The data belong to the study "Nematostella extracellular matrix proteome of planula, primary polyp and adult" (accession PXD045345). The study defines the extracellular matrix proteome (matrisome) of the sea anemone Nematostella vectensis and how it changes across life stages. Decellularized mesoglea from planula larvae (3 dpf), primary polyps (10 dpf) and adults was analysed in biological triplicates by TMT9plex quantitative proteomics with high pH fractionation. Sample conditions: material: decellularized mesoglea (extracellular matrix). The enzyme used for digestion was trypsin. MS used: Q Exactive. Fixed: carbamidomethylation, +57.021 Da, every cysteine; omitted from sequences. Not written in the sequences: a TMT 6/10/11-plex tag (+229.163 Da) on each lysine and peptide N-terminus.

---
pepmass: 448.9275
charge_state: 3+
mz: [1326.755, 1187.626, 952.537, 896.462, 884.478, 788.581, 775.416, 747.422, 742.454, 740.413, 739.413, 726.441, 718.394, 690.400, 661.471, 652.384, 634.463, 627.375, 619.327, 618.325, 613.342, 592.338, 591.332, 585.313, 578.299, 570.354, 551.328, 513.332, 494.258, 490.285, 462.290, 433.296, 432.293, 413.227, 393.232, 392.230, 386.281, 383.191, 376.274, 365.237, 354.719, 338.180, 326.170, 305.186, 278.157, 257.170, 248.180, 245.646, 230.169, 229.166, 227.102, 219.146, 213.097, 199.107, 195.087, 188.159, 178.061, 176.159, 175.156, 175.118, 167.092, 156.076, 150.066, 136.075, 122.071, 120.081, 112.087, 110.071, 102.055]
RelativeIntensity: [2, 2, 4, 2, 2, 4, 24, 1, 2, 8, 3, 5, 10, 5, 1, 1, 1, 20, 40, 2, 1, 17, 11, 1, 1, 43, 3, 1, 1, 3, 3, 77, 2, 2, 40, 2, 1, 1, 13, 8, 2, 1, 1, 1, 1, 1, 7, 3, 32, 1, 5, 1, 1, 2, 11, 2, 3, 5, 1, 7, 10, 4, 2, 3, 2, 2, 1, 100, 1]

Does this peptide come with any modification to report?
No, none.

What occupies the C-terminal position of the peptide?
K = lysine.

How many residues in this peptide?
Length: 8 residues.

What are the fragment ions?
102.055	immonium E
110.071	immonium H
136.075	immonium Y
167.092	internal GH-CO
195.087	internal GH
199.107	internal PE-CO
227.102	internal PE
230.169	tag ion
326.170	internal PEV
365.237	a_1
376.274	y_1
383.191	internal PEVG
393.232	b_1
433.296	y_2
462.290	a_2
490.285	b_2
570.354	y_3
591.332	a_3
619.327	b_3
627.375	y_4
690.400	a_4
718.394	b_4
726.441	y_5
747.422	a_5
775.416	b_5
952.537	y_7

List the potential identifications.
1. YPEVGHGK | 0.99

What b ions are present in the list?
b1, b2, b3, b4 and b5.

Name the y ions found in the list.
y1, y2, y3, y4, y5 and y7.

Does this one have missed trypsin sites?
None.